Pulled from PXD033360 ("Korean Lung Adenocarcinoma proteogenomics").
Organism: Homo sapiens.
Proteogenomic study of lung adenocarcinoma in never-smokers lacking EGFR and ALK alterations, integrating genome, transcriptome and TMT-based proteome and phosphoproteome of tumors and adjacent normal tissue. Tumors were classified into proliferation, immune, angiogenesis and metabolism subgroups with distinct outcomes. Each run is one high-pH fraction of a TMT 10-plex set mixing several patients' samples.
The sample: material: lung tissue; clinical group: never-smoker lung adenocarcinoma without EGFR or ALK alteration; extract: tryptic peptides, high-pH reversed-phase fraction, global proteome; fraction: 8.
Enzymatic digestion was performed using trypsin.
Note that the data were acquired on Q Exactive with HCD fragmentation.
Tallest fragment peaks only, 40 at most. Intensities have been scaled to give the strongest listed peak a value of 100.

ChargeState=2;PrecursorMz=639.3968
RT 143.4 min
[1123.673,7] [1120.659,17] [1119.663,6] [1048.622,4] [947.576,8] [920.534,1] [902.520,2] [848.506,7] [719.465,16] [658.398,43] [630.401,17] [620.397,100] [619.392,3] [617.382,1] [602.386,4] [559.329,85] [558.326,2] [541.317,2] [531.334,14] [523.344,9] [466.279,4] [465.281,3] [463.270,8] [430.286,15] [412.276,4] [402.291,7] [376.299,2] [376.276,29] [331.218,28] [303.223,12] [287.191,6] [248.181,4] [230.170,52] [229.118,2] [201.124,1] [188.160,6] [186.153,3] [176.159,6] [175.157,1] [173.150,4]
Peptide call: [TMT6plex]-TVEVPFK[TMT6plex]
Match confidence: 0.99
Mass error: -0.5 ppm
Share of listed intensity explained: 84%
Bond coverage: 6 of 6
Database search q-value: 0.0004
Residues whose order the peaks leave open: none
Peak labels: 201.124 -> internal-VE-CO, 229.118 -> internal-VE, 230.170 -> whole tag, 303.223 -> a1, 331.218 -> b1, 376.276 -> y1, 402.291 -> a2, 412.276 -> b2-H2O, 430.286 -> b2, 465.281 -> y6-H2O^2, 523.344 -> y2, 531.334 -> a3, 541.317 -> b3-H2O, 559.329 -> b3, 602.386 -> y3-H2O, 620.397 -> y3, 630.401 -> a4, 658.398 -> b4, 719.465 -> y4, 848.506 -> y5, 902.520 -> b6, 947.576 -> y6